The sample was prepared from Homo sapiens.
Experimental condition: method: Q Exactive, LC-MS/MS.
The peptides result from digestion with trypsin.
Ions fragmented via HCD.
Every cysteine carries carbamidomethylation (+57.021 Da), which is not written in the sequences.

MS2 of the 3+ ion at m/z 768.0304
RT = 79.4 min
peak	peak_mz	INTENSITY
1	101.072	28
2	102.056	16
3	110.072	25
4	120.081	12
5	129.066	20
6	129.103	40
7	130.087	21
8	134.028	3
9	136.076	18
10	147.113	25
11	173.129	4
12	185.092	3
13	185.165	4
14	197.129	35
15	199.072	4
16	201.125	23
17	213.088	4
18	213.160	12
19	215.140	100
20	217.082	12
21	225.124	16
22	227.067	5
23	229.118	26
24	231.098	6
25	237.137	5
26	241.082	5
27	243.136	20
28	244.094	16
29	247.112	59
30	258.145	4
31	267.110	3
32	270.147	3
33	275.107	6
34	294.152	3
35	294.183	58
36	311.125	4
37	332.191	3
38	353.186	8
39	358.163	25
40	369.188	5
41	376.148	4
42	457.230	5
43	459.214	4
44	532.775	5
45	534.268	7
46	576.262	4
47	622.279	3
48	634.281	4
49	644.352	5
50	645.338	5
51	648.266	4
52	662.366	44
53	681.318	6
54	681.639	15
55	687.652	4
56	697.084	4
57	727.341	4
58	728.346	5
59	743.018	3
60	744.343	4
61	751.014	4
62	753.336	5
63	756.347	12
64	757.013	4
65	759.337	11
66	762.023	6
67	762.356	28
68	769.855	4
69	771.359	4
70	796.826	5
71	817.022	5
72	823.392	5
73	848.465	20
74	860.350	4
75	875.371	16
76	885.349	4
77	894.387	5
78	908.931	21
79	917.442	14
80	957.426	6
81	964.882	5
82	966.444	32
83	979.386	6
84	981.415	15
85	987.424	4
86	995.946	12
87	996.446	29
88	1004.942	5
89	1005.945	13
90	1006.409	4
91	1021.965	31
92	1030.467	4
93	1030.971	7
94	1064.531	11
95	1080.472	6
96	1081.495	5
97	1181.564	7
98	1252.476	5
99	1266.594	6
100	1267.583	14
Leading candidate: EIQN[Deamidated]GNLHESDSESVPRDFK 98%
Modified residues: deamidation on N4
Elemental formula: C96H148N28O38
Monoisotopic mass: 2301.0509 Da
Mass error: +8.0 ppm
Matched intensity: 59%
Bond coverage: 10 of 19
Protein match: Kinectin (KTN1, Q86UP2)
Position in protein: 66-85
Precursor neutral mass: 2301.069 Da
Fragment ions:
- 147.113: y(1)+
- 294.183: y(2)+
- 662.366: y(5)+
- 848.465: y(7)+
- 1064.531: y(9)+
- 532.775: y(9)++
- 1266.594: y(11)+
- 823.392: y(14)++
- 908.931: y(16)++
- 966.444: y(17)++
- 1030.467: y(18)++
- 243.136: b(2)+
- 1004.942: b(18)++
- 129.103: y(1)-H2O+
- 130.087: y(1)-NH3+
- 644.352: y(5)-H2O+
- 645.338: y(5)-NH3+
- 957.426: y(17)-H2O++
- 1021.965: y(18)-NH3++
- 225.124: b(2)-H2O+
- 353.186: b(3)-H2O+
- 753.336: b(7)-NH3+
- 995.946: b(18)-H2O++
- 996.446: b(18)-NH3++
- 102.056: a(1)+
- 215.140: a(2)+
- 762.023: p-H2O+++
- 762.356: p-NH3+++
- 197.129: internal VP
- 199.072: internal ES-H2O
- 217.082: internal ES
- 244.094: internal QN[Deamidated]
- 267.110: internal HE
- 369.188: internal PRD
- 101.072: Imm-Q
- 110.072: Imm-H
- 120.081: Imm-F
- 1030.971: y(18)++ 13C